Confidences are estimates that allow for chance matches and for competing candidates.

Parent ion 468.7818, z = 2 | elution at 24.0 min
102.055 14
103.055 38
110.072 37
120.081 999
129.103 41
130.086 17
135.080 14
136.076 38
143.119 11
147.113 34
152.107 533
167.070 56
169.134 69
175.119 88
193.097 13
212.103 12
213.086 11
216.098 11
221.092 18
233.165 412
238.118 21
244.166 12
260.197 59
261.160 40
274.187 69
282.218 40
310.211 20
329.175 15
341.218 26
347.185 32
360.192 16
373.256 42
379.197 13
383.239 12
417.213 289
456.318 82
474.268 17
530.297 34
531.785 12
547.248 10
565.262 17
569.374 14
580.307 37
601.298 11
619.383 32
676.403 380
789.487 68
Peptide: FLGYK(+68.03)LK (confidence 99%)
Modifications: crotonylation on K5 | Monoisotopic mass: 935.5480 Da | Error: +1.1 ppm | Matched intensity: 68% | Bond coverage: 6 of 6 | Protein match: Cysteine--tRNA ligase (cysS, Q8XCT9) | Location: 56-62 | Protein's organism: Escherichia coli | Measured neutral mass: 935.549 Da | Order not fixed by the main ion series: none
Marked peaks:
102.055 14 ?
103.055 38 ?
110.072 37 ?
120.081 999 F immonium
129.103 41 y1-18
130.086 17 y1-17
135.080 14 ?
136.076 38 Y immonium
143.119 11 ?
147.113 34 y1
152.107 533 ?
167.070 56 ?
169.134 69 ?
175.119 88 ?
193.097 13 internal GY-28
212.103 12 ?
213.086 11 ?
216.098 11 ?
221.092 18 internal GY
233.165 412 a2
238.118 21 ?
244.166 12 ?
260.197 59 y2
261.160 40 b2
274.187 69 ?
282.218 40 internal K(+68.03)L-28
310.211 20 internal K(+68.03)L
329.175 15 ?
341.218 26 ?
347.185 32 ?
360.192 16 internal YK(+68.03)
373.256 42 ?
379.197 13 ?
383.239 12 ?
417.213 289 internal GYK(+68.03)
456.318 82 y3
474.268 17 ?
530.297 34 internal LGYK(+68.03)
531.785 12 ?
547.248 10 ?
565.262 17 ?
569.374 14 ?
580.307 37 ?
601.298 11 ?
619.383 32 y4
676.403 380 y5
789.487 68 y6

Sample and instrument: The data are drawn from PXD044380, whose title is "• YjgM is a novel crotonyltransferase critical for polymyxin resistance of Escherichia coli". Organism: Escherichia coli. Recorded for this sample: material: whole-cell protein; genotype: wild type; extract: crotonyl-lysine peptide enrichment. Protease used: trypsin. The mass spectrometer used was Q Exactive, with HCD as the fragmentation method.